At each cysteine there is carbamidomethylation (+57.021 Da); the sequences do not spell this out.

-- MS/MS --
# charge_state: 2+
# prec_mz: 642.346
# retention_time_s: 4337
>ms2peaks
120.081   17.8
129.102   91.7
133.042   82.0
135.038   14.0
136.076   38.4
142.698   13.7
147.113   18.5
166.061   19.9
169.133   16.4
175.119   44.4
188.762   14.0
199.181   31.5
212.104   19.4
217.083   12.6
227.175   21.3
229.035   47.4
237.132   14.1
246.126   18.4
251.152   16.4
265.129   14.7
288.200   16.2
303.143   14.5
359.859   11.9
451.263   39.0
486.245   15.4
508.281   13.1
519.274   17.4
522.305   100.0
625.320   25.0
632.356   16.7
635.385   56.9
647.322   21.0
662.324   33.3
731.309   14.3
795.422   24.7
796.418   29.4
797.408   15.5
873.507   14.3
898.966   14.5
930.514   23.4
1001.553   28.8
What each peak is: 175.119 [y1 +R] | 519.274 [y4 +SAW] | 647.322 [y5 +Q] | 873.507 [y7 +LI] | 930.514 [y8 +G] | 1001.553 [y9 +A] | 212.104 [b2 +NP] | 265.129 [b3-H2O]
Match: NPAAGLIQSAWR
How sure: 0.99
Calculated mass: 1282.6782 Da
Explained intensity: 17%
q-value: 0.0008
Organism: Homo sapiens
Order taken from the database: N1-P2, S9-W11
Looks chimeric with: NSKPVHTTILNPHIHLM[+15.9949]GDESACIAYIR (5+), giving 451.263 [y3] | 522.305 [y4] | 635.385 [y5] | 795.422 [y6]

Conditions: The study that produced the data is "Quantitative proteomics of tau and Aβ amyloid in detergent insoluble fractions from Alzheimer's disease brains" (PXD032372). Material from Homo sapiens was analysed. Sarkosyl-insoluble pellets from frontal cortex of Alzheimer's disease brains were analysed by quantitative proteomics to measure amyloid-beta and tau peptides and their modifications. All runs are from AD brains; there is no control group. Experimental condition: material: frontal cortex; clinical group: Alzheimer's disease. Proteins were cut into peptides with trypsin. The instrument was Orbitrap Eclipse, and the fragmentation method was HCD.